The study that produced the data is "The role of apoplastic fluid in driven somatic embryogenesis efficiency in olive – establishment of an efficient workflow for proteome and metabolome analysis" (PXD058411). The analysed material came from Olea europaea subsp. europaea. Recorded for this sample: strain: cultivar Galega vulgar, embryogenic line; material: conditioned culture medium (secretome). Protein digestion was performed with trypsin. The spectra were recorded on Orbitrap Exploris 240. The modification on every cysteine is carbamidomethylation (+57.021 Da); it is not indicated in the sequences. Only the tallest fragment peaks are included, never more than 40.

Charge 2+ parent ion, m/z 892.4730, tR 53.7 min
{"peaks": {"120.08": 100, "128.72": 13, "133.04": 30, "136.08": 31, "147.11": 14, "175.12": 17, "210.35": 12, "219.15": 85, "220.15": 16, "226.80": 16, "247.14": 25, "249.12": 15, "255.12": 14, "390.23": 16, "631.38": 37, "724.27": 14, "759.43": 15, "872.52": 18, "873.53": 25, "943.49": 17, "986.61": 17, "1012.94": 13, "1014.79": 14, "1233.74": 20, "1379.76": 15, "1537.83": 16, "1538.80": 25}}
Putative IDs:
* FVCGSTFLLQGLASGVK (0.90)
Chemical formula: C81H130N20O23S; Calculated monoisotopic mass: 1782.9338 Da; Precursor error: -1.3 ppm; Protein: Basic 7S globulin-like (OLEA9_A000462, A0A8S0VLB5); Precursor neutral mass: 1782.931 Da; Specificity: one end was not made by the enzyme; Stretches of unproven order: F1-V2, C3-S5, T6-L8, G11-A13, S14-V16
Fragment assignments: 120.08 (imm(F)), 133.04 (imm(C(cam))), 147.11 (y1), 219.15 (a2), 247.14 (b2), 249.12 (int. TF), 390.23 (y4), 631.38 (y7), 759.43 (y8), 872.52 (y9), 1233.74 (y12), 1537.83 (y15)